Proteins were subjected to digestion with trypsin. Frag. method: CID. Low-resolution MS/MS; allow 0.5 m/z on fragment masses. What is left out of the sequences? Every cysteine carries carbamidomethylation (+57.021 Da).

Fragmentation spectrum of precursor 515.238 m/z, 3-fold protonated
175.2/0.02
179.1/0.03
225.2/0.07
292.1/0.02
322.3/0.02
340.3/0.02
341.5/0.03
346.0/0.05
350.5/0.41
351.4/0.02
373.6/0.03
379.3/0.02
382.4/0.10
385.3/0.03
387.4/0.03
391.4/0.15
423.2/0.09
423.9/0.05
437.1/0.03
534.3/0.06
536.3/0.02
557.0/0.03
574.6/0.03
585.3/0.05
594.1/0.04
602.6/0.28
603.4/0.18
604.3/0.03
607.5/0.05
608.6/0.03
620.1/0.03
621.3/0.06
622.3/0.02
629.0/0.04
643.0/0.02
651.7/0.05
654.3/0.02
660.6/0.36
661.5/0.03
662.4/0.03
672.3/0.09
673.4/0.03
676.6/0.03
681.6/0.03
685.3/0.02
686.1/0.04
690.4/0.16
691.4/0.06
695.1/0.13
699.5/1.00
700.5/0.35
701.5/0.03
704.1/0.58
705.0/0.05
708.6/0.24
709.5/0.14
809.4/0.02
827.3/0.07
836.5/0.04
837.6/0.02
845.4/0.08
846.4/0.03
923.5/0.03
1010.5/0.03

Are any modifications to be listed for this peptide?
Modifications to report: none.

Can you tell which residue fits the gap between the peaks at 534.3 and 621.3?
Measured gap 87.0 versus residue mass 87.0: a match to serine (S).

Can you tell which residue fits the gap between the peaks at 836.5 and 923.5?
The peaks are 87.0 apart, matching serine (S) with residue mass 87.0.

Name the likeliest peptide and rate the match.
HSDGHSSHPEANLR (0.99)

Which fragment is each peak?
175.2 is y1, 699.5 is y6, 350.5 is y6²⁺, 836.5 is y7, 923.5 is y8, 1010.5 is y9, 574.6 is y10²⁺, 660.6 is y12²⁺, 704.1 is y13²⁺, 225.2 is b2, 340.3 is b3, 534.3 is b5, 621.3 is b6, 845.4 is b8, 423.2 is b8²⁺, 536.3 is b10²⁺, 629.0 is b12²⁺, 385.3 is y3-NH3, 585.3 is y5-NH3, 695.1 is y13-H2O²⁺, 690.4 is b7-H2O, 827.3 is b8-H2O, 602.6 is y11²⁺ or y5, 622.3 is b6 iso1, 691.4 is b7-H2O iso1, 700.5 is y6 iso1, 837.6 is y7 iso1, 846.4 is b8 iso1

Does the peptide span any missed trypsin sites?
Zero.